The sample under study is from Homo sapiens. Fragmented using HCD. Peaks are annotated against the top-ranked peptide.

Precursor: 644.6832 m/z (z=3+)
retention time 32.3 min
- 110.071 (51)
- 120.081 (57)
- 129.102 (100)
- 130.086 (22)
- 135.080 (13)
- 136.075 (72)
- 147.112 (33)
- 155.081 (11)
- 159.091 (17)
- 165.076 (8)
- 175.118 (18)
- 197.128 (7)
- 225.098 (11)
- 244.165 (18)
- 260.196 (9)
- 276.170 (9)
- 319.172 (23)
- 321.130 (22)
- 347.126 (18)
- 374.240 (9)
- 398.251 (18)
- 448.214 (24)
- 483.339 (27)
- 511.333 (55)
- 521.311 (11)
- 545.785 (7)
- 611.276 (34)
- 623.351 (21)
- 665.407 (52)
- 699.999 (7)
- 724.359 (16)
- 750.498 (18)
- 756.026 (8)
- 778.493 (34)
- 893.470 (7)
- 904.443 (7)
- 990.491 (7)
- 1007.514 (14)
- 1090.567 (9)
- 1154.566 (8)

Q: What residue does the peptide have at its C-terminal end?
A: Lysine (K)

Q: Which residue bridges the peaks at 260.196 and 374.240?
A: Taking the difference yields 114.044, in agreement with asparagine (N), residue mass 114.043.

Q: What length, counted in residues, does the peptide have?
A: 16 amino acid residues.

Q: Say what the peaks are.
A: F immonium 120.081 | y1-H2O 129.102 | y1-NH3 130.086 | y1 147.112 | y2 260.196 | y3 374.240 | b3 398.251 | a4 483.339 | b4 511.333 | y4 521.311 | precursor-CH4SO+++ 623.351 | b6 665.407 | a7 750.498 | b7 778.493 | y7 893.470 | y8-NH3 990.491 | y8 1007.514

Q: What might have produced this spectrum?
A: RIQIPGIM(ox)NDEKFNLK (confidence 99%)

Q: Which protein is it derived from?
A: Hepatitis A virus cellular receptor 2 (HAVCR2, Q8TDQ0), residues 111 to 126.

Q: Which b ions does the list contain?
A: b3, b4, b6 and b7.

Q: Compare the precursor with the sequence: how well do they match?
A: Theory gives m/z 644.6839; the error is then -1.1 ppm.